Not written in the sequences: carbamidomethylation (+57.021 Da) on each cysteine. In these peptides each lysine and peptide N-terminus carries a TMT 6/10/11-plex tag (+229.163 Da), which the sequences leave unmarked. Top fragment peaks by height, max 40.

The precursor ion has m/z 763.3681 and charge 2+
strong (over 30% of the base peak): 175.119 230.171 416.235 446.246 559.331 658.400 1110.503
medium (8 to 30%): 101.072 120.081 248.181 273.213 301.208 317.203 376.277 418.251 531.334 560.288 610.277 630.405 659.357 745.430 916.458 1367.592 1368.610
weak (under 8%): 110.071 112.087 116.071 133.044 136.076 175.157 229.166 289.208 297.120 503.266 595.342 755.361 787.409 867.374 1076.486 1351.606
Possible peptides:
  ADSGVQECFQR | 99%
Modified residues: only the fixed ones; Intensity explained: 48%; Bond coverage: 9 of 10; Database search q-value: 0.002; Taxon: Oreochromis niloticus; Termini: one end was not made by the enzyme; Residues whose order the peaks leave open: F9-Q10
Peak assignments: 101.072 imm. Q, 112.087 imm. R-NH3, 120.081 imm. F, 133.044 imm. C(cam), 175.119 y1, 230.171 cleaved tag, 273.213 a1, 301.208 b1, 416.235 b2, 503.266 b3, 560.288 b4, 610.277 y4, 659.357 b5, 787.409 b6, 867.374 y6, 916.458 b7, 1076.486 b8, 1110.503 y9, 1351.606 b10

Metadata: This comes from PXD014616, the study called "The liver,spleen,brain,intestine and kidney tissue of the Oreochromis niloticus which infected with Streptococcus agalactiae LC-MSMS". Organism: Oreochromis niloticus niloticus. Experimental condition: fraction: 5. Proteolysis was carried out with trypsin. Mass spectrometer Q Exactive, fragmentation HCD.